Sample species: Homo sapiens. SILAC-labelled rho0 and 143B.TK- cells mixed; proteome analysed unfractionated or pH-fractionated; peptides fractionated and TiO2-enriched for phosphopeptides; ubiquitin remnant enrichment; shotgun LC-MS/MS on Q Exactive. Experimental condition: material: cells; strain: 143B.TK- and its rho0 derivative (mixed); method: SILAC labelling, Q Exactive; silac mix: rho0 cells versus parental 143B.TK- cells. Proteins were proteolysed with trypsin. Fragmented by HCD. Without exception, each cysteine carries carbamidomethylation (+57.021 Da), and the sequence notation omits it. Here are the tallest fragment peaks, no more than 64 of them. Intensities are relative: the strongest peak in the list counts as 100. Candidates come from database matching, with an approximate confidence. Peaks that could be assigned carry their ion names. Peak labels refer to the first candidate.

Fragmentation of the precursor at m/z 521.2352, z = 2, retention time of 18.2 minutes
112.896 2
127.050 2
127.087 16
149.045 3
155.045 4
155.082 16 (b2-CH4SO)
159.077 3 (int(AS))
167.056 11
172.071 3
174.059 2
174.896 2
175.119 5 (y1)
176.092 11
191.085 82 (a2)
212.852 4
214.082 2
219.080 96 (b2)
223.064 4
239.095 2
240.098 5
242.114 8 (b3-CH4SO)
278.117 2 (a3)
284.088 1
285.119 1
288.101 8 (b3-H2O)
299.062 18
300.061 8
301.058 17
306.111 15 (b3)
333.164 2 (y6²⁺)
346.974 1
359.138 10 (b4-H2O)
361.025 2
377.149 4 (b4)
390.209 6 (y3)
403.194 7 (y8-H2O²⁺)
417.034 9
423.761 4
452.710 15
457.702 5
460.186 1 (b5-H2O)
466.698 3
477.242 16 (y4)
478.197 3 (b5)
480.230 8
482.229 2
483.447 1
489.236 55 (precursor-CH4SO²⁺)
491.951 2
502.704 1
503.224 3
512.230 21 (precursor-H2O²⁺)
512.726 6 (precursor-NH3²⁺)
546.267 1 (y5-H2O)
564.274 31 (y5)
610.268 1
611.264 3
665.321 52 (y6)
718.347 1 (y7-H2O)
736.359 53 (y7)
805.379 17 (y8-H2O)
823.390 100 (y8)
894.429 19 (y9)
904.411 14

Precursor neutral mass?
1040.456 Da, calculated as (m/z − 1.00728) × 2.

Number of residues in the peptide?
Number of residues: 10.

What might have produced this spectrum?
M(ox)ASATSSSQR (confidence 99%)

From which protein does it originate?
E3 ubiquitin-protein ligase UHRF1 (UHRF1, Q96T88), residues 386 to 395.

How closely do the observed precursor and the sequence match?
The theoretical m/z is 521.2351, which gives an error of +0.2 ppm.

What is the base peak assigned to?
The annotation at m/z 823.390 is y8, which stands for the last 8 residues (SATSSSQR), charge 1+.